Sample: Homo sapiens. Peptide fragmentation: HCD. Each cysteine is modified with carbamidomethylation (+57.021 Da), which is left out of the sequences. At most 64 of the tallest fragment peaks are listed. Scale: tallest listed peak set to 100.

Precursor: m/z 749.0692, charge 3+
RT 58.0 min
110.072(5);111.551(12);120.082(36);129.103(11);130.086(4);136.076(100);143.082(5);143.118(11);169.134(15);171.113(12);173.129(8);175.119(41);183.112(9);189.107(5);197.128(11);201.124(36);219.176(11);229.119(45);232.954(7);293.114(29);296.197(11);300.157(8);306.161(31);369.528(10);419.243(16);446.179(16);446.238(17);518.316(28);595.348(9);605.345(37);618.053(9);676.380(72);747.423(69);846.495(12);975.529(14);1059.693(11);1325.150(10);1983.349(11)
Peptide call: VEAPVVADGVGLYEVAASVIMR
Posterior probability: 0.99
Elemental formula: C100H165N25O31S; Precursor mass error: +1.5 ppm; Explained intensity: 76%; Cleavages seen: 12 of 21; Order not shown by the fragments: V1-E2, P4-V6, A7-Y13
Fragment annotation: immonium Y (136.076); int(AA) (143.082); int(VA-CO) (143.118); int(PV-CO) (169.134); int(VA) (171.113); y1 (175.119); int(PV) (197.128); a2 (201.124); b2 (229.119); int(YE) (293.114); int(PVV) (296.197); b3 (300.157); y2 (306.161); y3 (419.243); y4 (518.316); b6 (595.348); y5 (605.345); y6 (676.380); y7 (747.423); y8 (846.495); y9 (975.529)